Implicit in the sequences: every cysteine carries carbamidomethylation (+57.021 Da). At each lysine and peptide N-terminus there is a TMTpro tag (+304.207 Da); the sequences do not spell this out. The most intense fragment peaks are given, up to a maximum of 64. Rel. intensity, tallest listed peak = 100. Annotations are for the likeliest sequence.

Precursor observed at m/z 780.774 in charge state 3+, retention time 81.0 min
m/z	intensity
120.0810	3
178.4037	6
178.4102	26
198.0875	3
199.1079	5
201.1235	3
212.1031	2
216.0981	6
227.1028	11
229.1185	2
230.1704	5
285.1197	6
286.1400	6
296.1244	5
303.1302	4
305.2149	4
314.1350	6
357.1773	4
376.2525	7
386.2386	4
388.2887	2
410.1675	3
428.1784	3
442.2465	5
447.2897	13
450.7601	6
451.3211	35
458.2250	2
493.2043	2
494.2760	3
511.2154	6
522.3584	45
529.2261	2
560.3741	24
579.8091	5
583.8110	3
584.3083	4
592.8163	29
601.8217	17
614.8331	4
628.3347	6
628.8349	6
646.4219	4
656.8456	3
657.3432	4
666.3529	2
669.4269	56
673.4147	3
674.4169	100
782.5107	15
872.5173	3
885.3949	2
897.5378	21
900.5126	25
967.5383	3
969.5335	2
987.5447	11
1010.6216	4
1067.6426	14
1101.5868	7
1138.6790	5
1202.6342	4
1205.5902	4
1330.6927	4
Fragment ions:
y1 +K: 451.3211
y2 +A: 522.3584
y3 +F: 669.4269
y4 +I: 782.5107
y5 +D: 897.5378
y6 +L: 1010.6216
y7 +G: 1067.6426
y8 +A: 1138.6790
b1 +A: 376.2525
b2 +A: 447.2897
b3 +L: 560.3741
b4 +N: 674.4169
b6 +PE: 900.5126
b7 +S: 987.5447
b8 +N: 1101.5868
b9 +T: 1202.6342
b11 +AG: 1330.6927
b7-18: 969.5335
a4: 646.4219
a6: 872.5173
int NT-18: 198.0875
int PE-28: 199.1079
int LD-28: 201.1235
int NP: 212.1031
int NT: 216.0981
int PE: 227.1028
int LD: 229.1185
int SNT-18: 285.1197
int GLD: 286.1400
int PES-18: 296.1244
int SNT: 303.1302
int PES: 314.1350
int AGLD: 357.1773
int NPES: 428.1784
int PESNT: 529.2261
imm F: 120.0810
intact tag: 305.2149
Peptide call: AALNPESNTAGLDIFAK, probability 0.99
Chemical formula: C92[13C]14H172N22[15N]4O32 | Explained intensity: 74% | Protein: Chloride intracellular channel protein 1 (CLIC1, O00299) | Taxon: Homo sapiens | Measured neutral mass: 2339.300 Da | Termini: one end was not made by the enzyme

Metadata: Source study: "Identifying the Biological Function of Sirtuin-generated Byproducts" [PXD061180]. organism=Homo sapiens. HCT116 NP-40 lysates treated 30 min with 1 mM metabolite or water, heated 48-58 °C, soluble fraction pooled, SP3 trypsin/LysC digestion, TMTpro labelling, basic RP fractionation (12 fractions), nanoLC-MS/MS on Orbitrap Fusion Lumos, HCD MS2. Sample details: strain: HCT116; material: cell lysate; extract: soluble fraction after 48-58 °C heat gradient; multiplexed treatments: water control, O-acetyl-ADP-ribose, ADP-ribose, nicotinamide, NAD, AMP (1 mM each). Enzymatic digestion was performed using trypsin. Precursors were fragmented using HCD; instrument: Orbitrap Fusion Lumos.